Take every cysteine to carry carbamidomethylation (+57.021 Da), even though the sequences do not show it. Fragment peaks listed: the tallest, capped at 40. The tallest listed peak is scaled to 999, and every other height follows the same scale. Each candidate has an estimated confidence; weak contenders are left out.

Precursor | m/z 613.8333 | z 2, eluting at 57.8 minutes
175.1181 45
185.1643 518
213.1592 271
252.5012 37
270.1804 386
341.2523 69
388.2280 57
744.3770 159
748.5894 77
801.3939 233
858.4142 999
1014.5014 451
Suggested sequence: VIGVGGGGGNAVNR
Posterior probability: 99%
Chemical formula: C50H87N19O17; Calculated monoisotopic mass: 1225.6527 Da; Matched intensity: 94%; Precursor neutral mass: 1225.652 Da
Matched peaks:
858.4142 → y(10)+
185.1643 → a(2)+
1014.5014 → y(12)+
270.1804 → b(3)+
213.1592 → b(2)+
801.3939 → y(9)+
744.3770 → y(8)+
388.2280 → y(3)+
175.1181 → y(1)+

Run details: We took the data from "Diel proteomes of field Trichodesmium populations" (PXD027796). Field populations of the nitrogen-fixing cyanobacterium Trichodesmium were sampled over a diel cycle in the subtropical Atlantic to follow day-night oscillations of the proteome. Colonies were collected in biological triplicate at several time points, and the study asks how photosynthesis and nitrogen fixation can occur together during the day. The sample: organism: Trichodesmium; material: colonies of mixed morphology; setting: open ocean surface, subtropical Atlantic; extract: SDS protein extract, tryptic digest. For digestion, trypsin was used. The instrument in this experiment was Q Exactive HF.